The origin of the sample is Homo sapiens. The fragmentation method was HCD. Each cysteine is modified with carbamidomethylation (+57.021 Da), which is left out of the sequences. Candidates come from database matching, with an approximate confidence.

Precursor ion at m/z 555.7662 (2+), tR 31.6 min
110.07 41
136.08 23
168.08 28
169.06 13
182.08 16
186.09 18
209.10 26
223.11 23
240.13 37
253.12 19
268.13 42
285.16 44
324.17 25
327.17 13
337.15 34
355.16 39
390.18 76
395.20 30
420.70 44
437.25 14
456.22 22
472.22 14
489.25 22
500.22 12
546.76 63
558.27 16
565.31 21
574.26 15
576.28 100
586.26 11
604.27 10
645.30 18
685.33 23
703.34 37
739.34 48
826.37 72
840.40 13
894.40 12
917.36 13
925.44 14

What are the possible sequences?
- QGVSYSVHAY - 99%

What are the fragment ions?
182.08 → y1
253.12 → y2
390.18 → y3
489.25 → y4
576.28 → y5
739.34 → y6
826.37 → y7
925.44 → y8
186.09 → b2
285.16 → b3
558.27 → y5-18
168.08 → b2-18
169.06 → b2-17
268.13 → b3-17
355.16 → b4-17
604.27 → b6-18
703.34 → b7-18
840.40 → b8-18
420.70 → b8-18^2+
456.22 → b9-18^2+
546.76 → precursor-18^2+
209.10 → int HA
324.17 → int SVH
395.20 → int SVHA
110.07 → H immonium
136.08 → Y immonium